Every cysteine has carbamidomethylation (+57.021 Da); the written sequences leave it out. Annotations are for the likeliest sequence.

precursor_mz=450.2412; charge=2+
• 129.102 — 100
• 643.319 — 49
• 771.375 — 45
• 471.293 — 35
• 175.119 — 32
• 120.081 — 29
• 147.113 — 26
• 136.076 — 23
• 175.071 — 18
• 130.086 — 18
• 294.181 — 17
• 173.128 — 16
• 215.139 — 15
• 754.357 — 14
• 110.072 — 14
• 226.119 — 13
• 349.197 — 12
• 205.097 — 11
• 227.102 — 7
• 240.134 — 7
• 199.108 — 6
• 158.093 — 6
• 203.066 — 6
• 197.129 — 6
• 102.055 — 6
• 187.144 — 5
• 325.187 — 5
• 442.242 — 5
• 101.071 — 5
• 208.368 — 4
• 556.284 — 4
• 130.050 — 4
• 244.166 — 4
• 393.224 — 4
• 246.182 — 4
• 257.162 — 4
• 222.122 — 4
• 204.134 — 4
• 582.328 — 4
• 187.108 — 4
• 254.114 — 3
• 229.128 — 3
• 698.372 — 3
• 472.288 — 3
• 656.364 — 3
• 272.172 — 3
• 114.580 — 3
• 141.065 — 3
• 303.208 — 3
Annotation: {"y1 +R": 175.119, "y3 +FA": 393.224, "y4 +Y": 556.284, "y5 +S": 643.319, "y6 +Q": 771.375, "b2 +KQ": 257.162, "y1-NH3": 158.093, "y2-NH3": 229.128, "y6-NH3": 754.357, "b2-NH3": 240.134, "Imm-Q": 101.071, "Imm-F": 120.081, "Imm-Y": 136.076}
Top hit: KQSYFAR - near certain
Modifications: none
Elemental formula: C41H62N12O11
Share of listed intensity explained: 36%
Backbone bonds with an ion: 5 of 6
Neutral mass: 898.468 Da
Stretches of unproven order: F5-A6

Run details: Species sampled: Homo sapiens. Conditions of this sample: run type: fraction series; material: kidney cortex biopsy, pooled; fraction: gel slice 06. The proteins were cleaved with trypsin. Note that the instrument was Q Exactive HF.